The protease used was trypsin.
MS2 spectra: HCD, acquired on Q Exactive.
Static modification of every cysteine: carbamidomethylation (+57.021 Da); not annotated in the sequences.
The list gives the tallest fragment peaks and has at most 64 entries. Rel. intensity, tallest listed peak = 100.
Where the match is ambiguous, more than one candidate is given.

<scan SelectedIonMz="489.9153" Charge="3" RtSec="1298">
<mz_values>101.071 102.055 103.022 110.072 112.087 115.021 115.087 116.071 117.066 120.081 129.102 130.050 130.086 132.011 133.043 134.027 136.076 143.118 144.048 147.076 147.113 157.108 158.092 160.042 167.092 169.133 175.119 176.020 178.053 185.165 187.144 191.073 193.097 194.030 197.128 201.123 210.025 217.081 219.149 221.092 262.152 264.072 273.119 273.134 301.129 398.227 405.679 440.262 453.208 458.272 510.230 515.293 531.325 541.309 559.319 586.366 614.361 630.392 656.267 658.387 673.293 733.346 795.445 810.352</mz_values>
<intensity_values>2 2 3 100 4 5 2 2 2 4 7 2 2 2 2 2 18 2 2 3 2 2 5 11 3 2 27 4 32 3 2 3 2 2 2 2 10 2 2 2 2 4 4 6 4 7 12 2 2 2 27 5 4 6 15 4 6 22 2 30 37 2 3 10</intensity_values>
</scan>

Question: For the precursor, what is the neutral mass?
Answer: Multiplying (m/z − 1.00728) by 3 gives a neutral mass of 1466.724 Da.

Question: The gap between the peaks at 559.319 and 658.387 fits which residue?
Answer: The residue mass of valine (V) is 99.068, which matches the gap of 99.068.

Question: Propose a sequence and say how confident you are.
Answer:
#1 RVTTTVHYGYDR (confident, 99%)

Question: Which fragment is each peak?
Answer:
110.072: Imm-H
673.293: y5
658.387: b6
175.119: y1
510.230: y4
630.392: a6
136.076: Imm-Y
559.319: b5
405.679: y6 2+
810.352: y6
398.227: b7 2+
541.309: b5-H2O
273.134: HY-CO internal
158.092: y1-NH3
301.129: HY internal
112.087: Imm-R-NH3
120.081: b2-NH3 2+
273.119: y2-NH3
531.325: a5
795.445: b7
193.097: YG-CO internal
458.272: b4
221.092: YG internal
440.262: b4-H2O
656.267: y5-NH3
453.208: y3
157.108: y1-H2O
201.123: VT internal

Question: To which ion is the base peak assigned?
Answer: The ion Imm-H accounts for m/z 110.072: the immonium ion of histidine.